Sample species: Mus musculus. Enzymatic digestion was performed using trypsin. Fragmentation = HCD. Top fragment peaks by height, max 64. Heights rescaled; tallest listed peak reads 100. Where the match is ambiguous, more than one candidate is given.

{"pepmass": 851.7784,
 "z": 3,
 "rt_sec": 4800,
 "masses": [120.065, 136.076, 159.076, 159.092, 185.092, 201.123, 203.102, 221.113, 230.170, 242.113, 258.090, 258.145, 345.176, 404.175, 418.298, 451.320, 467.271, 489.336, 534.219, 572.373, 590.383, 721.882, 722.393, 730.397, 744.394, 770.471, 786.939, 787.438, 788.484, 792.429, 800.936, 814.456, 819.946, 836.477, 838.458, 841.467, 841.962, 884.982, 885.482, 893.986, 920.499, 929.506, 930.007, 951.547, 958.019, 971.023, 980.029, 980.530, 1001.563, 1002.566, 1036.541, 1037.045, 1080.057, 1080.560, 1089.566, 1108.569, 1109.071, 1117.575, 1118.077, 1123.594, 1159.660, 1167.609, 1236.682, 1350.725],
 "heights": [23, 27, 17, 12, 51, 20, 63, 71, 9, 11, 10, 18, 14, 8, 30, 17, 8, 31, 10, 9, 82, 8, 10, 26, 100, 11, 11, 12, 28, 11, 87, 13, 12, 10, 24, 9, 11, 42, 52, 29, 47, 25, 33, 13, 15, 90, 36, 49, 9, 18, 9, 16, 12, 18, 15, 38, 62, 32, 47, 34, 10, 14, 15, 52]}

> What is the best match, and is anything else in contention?
(tmtpro)-LATPTYGDLNHLVSATMSGVTT [99%]

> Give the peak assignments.
120.065 → y1
136.076 → immonium Y
159.076 → internal-SA
201.123 → internal-VT
203.102 → y2-H2O
221.113 → y2
258.145 → internal-VSA
345.176 → internal-SGVT
418.298 → b1
489.336 → b2
534.219 → internal-PTYGD
572.373 → b3-H2O
590.383 → b3
744.394 → b11^2
770.471 → b5-H2O
788.484 → b5
792.429 → b12-NH3^2
800.936 → b12^2
841.467 → b13-H2O^2
841.962 → b13-NH3^2
884.982 → b14-H2O^2
885.482 → b14-H2O^2 M+1
893.986 → b14^2
920.499 → b15-H2O^2
929.506 → b15^2
930.007 → b15^2 M+1
951.547 → b6
971.023 → b16-H2O^2
980.029 → b16^2
980.530 → b16^2 M+1
1036.541 → b17-H2O^2
1037.045 → b17-NH3^2
1080.057 → b18-H2O^2
1080.560 → b18-NH3^2
1108.569 → b19-H2O^2
1109.071 → b19-NH3^2
1117.575 → b19^2
1118.077 → b19^2 M+1
1123.594 → b8
1236.682 → b9
1350.725 → b10

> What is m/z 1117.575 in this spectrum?
The signal at m/z 1117.575 corresponds to b19^2, namely the first 19 residues (LATPTYGDLNHLVSATMSG), charge 2+.